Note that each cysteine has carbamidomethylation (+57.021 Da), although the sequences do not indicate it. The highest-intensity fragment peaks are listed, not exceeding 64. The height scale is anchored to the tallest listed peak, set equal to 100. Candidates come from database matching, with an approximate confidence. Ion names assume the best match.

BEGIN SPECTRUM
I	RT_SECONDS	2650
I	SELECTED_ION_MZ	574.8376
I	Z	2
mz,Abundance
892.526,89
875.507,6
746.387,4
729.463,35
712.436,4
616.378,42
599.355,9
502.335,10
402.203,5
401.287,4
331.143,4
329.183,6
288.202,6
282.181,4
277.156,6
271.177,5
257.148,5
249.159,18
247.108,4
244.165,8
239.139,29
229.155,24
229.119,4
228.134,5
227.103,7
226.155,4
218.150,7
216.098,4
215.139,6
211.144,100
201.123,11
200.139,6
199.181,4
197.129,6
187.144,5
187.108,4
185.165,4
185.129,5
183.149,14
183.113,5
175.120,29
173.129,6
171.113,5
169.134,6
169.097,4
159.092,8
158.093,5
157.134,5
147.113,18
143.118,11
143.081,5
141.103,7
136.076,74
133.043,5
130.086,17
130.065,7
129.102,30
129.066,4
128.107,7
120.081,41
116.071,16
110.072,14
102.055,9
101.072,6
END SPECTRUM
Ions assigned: a1 = 116.071, imm. Y = 136.076, y1-NH3 = 158.093, y1 = 175.120, int. TL-CO = 187.144, int. TL-H2O = 197.129, int. LN-CO = 200.139, int. TL = 215.139, int. NT = 216.098, int. LN = 228.134, a2 = 229.155, b2-H2O = 239.139, int. IY-CO = 249.159, b2 = 257.148, y2-NH3 = 271.177, int. IY = 277.156, y2 = 288.202, int. LNT = 329.183, y3 = 401.287, b3-H2O = 402.203, y4 = 502.335, y5-NH3 = 599.355, y5 = 616.378, y6-NH3 = 712.436, y6 = 729.463, y7-NH3 = 875.507, y7 = 892.526
Putative IDs:
#1 (ac)-TIYLNTLLR (confidence 99%)
PTMs: acetylation on the N-terminus
Intensity explained: 53%
Bond coverage: 7 of 8
From protein: Cathepsin F (CTSF, Q9UBX1)
Protein positions: 246-254
Taxon: Homo sapiens
Measured neutral mass: 1147.661 Da
Stretches of unproven order: T1-I2

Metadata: Sample organism: Homo sapiens. Experimental condition: material: ejaculated spermatozoa. Digestion: trypsin. Dissociation method: HCD.